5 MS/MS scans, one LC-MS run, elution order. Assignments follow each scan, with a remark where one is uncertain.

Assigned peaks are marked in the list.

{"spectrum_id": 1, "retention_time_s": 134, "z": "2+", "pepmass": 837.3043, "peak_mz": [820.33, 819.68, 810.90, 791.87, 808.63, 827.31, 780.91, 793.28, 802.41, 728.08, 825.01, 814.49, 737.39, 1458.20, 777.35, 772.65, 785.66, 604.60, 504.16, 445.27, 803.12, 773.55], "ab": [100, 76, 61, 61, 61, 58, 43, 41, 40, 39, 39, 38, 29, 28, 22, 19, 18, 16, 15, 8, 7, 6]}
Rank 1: unidentified
Precursor neutral mass: 1672.594 Da

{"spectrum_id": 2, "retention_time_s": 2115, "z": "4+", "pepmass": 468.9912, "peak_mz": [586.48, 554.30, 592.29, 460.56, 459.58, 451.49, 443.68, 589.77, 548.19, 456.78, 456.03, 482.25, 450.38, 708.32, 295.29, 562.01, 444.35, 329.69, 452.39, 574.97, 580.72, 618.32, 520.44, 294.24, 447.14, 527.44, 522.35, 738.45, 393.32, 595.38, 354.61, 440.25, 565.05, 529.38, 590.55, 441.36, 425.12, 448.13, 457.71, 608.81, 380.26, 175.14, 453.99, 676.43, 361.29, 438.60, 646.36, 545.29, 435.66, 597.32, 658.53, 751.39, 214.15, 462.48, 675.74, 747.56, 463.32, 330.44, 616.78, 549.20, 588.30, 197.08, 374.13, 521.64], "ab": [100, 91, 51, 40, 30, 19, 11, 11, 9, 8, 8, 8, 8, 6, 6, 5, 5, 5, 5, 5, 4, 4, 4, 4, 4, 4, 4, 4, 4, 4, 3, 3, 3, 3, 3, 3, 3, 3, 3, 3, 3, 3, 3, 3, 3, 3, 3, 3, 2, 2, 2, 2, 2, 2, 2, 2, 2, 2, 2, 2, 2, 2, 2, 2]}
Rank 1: no confident match
Precursor neutral mass: 1871.936 Da

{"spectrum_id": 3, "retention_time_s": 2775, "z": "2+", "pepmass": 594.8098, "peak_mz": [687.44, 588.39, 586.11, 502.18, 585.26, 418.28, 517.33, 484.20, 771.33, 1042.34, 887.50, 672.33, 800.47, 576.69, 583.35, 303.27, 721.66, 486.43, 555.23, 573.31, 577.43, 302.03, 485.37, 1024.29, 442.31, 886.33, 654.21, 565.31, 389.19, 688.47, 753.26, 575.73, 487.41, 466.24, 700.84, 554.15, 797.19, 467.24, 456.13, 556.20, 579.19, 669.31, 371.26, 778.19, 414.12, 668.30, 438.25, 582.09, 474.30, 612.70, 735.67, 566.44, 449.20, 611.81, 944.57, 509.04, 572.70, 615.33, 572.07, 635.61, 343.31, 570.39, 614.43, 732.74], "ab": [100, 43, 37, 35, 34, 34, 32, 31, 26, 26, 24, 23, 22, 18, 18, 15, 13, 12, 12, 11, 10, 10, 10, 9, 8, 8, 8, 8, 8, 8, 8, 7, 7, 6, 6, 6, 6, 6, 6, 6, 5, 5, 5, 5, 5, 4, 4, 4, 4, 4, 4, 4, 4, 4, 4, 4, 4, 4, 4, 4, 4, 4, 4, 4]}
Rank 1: no reliable match
Precursor neutral mass: 1187.605 Da

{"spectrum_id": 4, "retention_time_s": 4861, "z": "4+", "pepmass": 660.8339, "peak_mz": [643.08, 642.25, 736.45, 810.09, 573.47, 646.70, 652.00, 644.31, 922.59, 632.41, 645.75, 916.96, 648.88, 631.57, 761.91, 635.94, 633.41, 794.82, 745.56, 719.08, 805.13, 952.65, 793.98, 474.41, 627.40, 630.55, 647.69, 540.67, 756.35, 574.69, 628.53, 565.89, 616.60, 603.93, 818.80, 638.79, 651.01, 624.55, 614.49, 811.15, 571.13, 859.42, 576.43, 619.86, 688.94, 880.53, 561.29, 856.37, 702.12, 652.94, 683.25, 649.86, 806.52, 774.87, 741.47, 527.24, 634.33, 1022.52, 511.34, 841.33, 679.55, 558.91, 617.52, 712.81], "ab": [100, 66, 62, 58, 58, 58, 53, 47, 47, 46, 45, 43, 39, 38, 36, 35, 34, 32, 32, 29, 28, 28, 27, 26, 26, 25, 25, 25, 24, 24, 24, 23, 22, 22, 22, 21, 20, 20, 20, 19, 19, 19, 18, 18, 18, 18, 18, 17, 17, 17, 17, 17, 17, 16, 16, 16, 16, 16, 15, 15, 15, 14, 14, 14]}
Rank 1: unassigned
Precursor neutral mass: 2639.306 Da

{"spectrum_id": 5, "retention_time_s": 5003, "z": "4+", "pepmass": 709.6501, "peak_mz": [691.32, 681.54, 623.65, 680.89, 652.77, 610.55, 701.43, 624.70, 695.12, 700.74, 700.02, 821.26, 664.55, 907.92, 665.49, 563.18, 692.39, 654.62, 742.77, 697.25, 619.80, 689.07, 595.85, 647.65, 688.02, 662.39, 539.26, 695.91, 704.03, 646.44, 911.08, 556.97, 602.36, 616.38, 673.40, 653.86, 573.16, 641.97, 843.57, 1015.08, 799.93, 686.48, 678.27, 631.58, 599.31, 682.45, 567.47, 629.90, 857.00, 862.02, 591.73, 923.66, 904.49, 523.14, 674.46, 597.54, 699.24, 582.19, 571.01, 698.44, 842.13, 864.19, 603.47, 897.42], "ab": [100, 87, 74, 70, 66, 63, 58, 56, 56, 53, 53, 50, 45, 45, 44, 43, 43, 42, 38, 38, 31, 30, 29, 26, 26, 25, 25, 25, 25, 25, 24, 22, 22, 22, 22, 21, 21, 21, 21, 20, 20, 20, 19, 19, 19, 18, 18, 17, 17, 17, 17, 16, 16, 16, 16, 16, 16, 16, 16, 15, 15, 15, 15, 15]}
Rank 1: unassigned
Precursor neutral mass: 2834.571 Da

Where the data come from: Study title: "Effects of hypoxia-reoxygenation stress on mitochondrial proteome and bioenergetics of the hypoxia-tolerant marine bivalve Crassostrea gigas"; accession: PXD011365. The material is from Magallana gigas. Gill mitochondria isolated; total proteins separated by 1D PAGE and in-gel trypsin digested (LTQ Orbitrap Classic), or phosphoproteins enriched with Pro-Q Diamond, short 1D PAGE cleanup, in-gel digestion, StageTips; C18 nanoLC, data-dependent CID MS/MS on LTQ Orbitrap Velos. Experimental condition: material: gill mitochondria. For digestion, trypsin was used. The fragmentation method was CID. Fragment masses are of low resolution, good to about 0.5 m/z.